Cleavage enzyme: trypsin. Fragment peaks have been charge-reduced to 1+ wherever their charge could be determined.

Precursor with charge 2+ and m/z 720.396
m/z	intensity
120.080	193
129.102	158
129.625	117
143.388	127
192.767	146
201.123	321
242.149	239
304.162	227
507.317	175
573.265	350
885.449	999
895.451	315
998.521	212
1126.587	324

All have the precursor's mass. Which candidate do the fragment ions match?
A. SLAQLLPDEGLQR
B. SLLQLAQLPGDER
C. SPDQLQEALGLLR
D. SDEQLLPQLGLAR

Option B. The counts of b and y ions that match are 1 for A, 6 for B, 0 for C and 0 for D.

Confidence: 99%
Identified fragments:
| m/z | ion |
|---|---|
| 304.16 | y2 |
| 573.27 | y5 |
| 885.45 | y8 |
| 998.52 | y9 |
| 1126.59 | y10 |
| 201.12 | b2 |
| 242.15 | int(LQ) |